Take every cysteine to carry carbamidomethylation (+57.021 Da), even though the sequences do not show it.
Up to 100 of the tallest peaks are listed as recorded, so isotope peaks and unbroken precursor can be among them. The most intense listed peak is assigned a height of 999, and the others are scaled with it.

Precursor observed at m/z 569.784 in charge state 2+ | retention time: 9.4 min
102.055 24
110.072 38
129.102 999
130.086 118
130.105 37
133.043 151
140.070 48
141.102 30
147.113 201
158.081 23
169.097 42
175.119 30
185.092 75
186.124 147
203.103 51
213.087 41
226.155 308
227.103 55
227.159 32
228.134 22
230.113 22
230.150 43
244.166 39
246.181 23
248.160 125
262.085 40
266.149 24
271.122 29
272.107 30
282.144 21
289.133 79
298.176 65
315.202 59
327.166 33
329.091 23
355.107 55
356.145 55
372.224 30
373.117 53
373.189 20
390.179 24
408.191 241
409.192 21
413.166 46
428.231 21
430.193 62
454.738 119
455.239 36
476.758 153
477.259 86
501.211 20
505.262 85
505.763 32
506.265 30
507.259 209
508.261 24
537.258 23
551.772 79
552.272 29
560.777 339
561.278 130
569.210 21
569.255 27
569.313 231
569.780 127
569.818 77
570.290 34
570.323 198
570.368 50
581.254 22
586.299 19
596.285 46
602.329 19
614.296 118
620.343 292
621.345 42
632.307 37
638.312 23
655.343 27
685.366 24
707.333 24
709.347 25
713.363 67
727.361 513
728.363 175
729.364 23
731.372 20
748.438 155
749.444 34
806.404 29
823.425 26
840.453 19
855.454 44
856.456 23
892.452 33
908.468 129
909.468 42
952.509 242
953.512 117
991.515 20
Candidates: {"ETCKLVCTK": "very high"}
Chemical formula: C46H83N13O16S2
Calculated mass: 1137.5522 Da
Backbone bonds with an ion: 8 of 8
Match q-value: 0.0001
Protein: Transmembrane 9 superfamily member 2 (TM9SF2, Q99805)
Residues: 118-126
Observed mass: 1137.553 Da
Fragment assignments: y1 at 147.113 | y2 at 248.160 | y3 at 408.191 | y4 at 507.259 | y5 at 620.343 | y6 at 748.438 | y7 at 908.468 | y7^2 at 454.738 | y8^2 at 505.262 | b5 at 632.307 | b6 at 731.372 | y1-H2O at 129.102 | y1-NH3 at 130.086 | y2-H2O at 230.150 | y3-H2O at 390.179 | y5-H2O at 602.329 | b2-H2O at 213.087 | b3-H2O at 373.117 | b4-H2O at 501.211 | b5-H2O at 614.296 | b6-H2O at 713.363 | a1 at 102.055 | a2 at 203.103 | parent-H2O^2 at 560.777 | parent^2 at 569.780 | LVC internal at 373.189 | imm C(cam) at 133.043 | y1-H2O+i at 130.105 | y3+i at 409.192 | y7^2+i at 455.239 | y8^2+i at 505.763 | y8^2+2i at 506.265 | y4+i at 508.261 | parent-H2O^2+i at 561.278 | y5+i at 621.345 | y6+i at 749.444 | y7+i at 909.468

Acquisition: The sample is from Homo sapiens. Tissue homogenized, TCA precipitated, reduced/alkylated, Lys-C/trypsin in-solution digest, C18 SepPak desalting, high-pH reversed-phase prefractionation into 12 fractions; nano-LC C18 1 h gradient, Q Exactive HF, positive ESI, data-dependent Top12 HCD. Recorded for this sample: material: right atrium biopsy; clinical group: mitral valve regurgitation; fraction: 8. Proteolysis: trypsin. The peptide ions were fragmented by HCD.